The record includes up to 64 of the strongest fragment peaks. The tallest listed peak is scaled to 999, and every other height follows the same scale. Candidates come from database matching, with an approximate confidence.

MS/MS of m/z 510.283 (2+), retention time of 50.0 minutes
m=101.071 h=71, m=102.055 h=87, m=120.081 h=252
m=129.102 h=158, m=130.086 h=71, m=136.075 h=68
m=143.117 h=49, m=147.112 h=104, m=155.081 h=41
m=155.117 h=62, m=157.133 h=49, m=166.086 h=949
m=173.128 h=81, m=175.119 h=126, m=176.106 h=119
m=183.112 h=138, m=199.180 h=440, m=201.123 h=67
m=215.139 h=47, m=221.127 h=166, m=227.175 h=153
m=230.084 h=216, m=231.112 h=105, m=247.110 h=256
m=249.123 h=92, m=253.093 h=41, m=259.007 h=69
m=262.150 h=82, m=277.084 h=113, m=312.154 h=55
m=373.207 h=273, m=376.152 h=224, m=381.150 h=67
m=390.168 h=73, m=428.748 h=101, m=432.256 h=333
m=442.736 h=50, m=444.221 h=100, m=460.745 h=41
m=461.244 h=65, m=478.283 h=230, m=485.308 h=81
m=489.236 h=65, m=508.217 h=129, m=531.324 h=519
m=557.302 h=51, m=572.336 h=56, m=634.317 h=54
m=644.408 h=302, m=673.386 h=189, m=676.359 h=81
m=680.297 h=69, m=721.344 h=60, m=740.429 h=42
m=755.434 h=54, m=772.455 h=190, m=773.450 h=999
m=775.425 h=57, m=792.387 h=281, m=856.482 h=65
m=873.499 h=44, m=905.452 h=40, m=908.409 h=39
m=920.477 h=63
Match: VM[+15.9949]EIVGISR, confident
Chemical formula: C43H78N12O14S | Bond coverage: 7 of 8 | Source protein: phenylalanine--tRNA ligase (AXG93_3340s1210, A0A176VSH9) | Residues: 579-587 | Precursor neutral mass: 1018.551 Da | Residues whose order the peaks leave open: G6-I7
Fragment ions: imm(E) (102.055), y1 (175.119), b2-CH4SO (183.112), b2 (247.110), y2 (262.150), b3-CH4SO (312.154), b3 (376.152), internal M[+15.9949]EI (390.168), y8-CH4SO++ (428.748), y4 (432.256), y8++ (460.745), a4 (461.244), precursor-CH4SO++ (478.283), b4 (489.236), y5 (531.324), y6 (644.408), y7-H2O (755.434), y7 (773.450), y8-CH4SO (856.482), y8 (920.477)

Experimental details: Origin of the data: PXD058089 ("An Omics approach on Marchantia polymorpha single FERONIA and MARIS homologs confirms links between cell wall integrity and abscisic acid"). The biological source of the sample is Marchantia polymorpha. Sample conditions: run type: fraction series; material: thallus with rhizoids; pooled conditions: Tak-1, Tak-2, Mpfer-1, Mpmri-1; extract: strong cation exchange fractionation; fraction: SCX fraction 6. Cleaved with trypsin. Measured on Q Exactive Plus (HCD).